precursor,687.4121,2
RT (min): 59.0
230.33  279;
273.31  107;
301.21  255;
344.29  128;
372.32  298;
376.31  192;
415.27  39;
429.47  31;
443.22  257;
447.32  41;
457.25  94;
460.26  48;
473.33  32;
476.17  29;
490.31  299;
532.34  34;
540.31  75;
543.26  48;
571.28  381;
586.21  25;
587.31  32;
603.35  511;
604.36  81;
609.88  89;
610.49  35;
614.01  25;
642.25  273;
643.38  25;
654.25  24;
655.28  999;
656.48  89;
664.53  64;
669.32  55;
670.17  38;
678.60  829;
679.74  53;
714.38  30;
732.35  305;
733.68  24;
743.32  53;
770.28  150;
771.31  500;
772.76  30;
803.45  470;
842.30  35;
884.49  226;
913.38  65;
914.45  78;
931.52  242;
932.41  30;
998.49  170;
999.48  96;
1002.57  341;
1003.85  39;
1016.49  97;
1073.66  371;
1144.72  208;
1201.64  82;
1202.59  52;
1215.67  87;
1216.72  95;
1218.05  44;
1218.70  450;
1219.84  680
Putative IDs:
  [TMT6plex]-AAAQAELNK[TMT6plex]	99%
Explained intensity: 62%; Protein: Ribosome biogenesis protein BMS1 (PAPYR_7840, A0ABQ8UEF3); Location: 1122-1130
Annotation: 678.60: precursor-H2O++, 603.35: y3, 771.31: b6, 803.45: y5, 571.28: b4, 1073.66: y8, 1002.57: y7, 732.35: y4, 490.31: y2, 372.32: b2, 642.25: b5, 443.22: b3, 301.21: b1, 931.52: y6, 884.49: b7, 376.31: y1, 998.49: b8, 344.29: a2, 273.31: a1, 999.48: b8 isotope, 457.25: y6-H2O++, 604.36: y3 isotope, 914.45: y6-NH3, 743.32: a6, 543.26: a4, 415.27: a3, 473.33: y2-NH3, 714.38: y4-H2O, 932.41: y6 isotope, 643.38: b5 isotope

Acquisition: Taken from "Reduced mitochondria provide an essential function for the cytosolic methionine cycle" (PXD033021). Sample origin: Paratrimastix pyriformis. Sample conditions: material: cells; tmt channels: differential centrifugation subcellular fractions (LOPIT). Digestion enzyme: trypsin. Note that the data were acquired on Orbitrap Fusion with CID fragmentation. The fragment scans are low resolution (about ±0.5 m/z).